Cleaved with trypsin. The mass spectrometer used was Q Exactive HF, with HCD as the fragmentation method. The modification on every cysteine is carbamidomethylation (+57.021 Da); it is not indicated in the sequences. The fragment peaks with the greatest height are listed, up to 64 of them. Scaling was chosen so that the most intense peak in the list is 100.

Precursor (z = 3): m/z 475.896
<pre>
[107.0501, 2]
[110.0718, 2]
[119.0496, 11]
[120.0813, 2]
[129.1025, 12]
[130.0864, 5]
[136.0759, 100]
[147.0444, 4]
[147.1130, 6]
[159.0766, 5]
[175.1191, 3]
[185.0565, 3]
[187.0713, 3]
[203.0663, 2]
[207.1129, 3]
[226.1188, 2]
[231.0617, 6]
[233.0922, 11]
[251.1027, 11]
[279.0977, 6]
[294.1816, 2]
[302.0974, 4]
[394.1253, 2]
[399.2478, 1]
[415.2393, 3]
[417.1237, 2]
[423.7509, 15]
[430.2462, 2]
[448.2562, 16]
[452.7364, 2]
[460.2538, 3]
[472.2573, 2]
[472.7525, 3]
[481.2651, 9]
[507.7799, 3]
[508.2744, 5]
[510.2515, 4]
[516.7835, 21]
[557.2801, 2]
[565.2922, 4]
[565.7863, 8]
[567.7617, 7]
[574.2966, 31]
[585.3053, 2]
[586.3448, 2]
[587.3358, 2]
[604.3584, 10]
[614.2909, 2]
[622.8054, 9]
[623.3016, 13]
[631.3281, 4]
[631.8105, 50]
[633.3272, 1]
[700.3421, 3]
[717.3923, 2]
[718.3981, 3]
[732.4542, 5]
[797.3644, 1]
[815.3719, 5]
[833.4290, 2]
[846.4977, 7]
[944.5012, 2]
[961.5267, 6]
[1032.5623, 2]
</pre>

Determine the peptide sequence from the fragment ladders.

With a charge of 3+, the precursor at m/z 475.896 amounts to 1424.666 Da as a neutral molecule.

y ions read from the C-terminal end; the starting point is water plus a proton (19.018):
y1 147.1130: +128.0952 = K
y2 294.1816: +147.0686 = F
y4 448.2562: +154.0746 = possibly G + P (order not shown)
y5 604.3584: +156.1022 = R
y6 732.4542: +128.0958 = K
y7 846.4977: +114.0435 = N
y8 961.5267: +115.0290 = D
y9 1032.5623: +71.0356 = A
Delta (MH+ - last y): 393.11 = a stretch that the mass alone does not identify

For the b series, read from the N-terminus and start from a proton (1.007):
b2 279.0977: +278.0904 = possibly D + Y, or F + M, or M + M(+15.99) (order not shown)
b3 394.1253: +115.0276 = D

Together the steps give (278.0904 Da)DADNKR(154.0746 Da)FK, with each open stretch written as its mass.

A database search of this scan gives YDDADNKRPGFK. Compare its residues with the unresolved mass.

YD weighs 278.090, for the gap of 278.0904.
PG weighs 154.074, for the gap of 154.0746.
The whole peptide comes to 1424.668 Da, against 1424.666 measured.

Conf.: 99%
Fragment matches: 120.0813 is F immonium, 129.1025 is y1-H2O, 130.0864 is y1-NH3, 136.0759 is Y immonium, 147.1130 is y1, 159.0766 is int DA-CO, 187.0713 is int DA, 203.0663 is int DD-CO, 231.0617 is int DD, 251.1027 is a2, 279.0977 is b2, 294.1816 is y2, 302.0974 is int DDA, 394.1253 is b3, 399.2478 is int NKR, 415.2393 is y7-NH3^2, 417.1237 is int DDAD, 423.7509 is y7^2, 430.2462 is y4-H2O, 448.2562 is y4, 472.2573 is y8-H2O^2, 472.7525 is y8-NH3^2, 481.2651 is y8^2, 507.7799 is y9-H2O^2, 508.2744 is y9-NH3^2, 516.7835 is y9^2, 565.2922 is y10-H2O^2, 565.7863 is y10-NH3^2, 574.2966 is y10^2, 587.3358 is y5-NH3, 604.3584 is y5, 622.8054 is y11-H2O^2, 623.3016 is y11-NH3^2, 631.8105 is y11^2, 732.4542 is y6, 846.4977 is y7, 944.5012 is y8-NH3, 961.5267 is y8, 1032.5623 is y9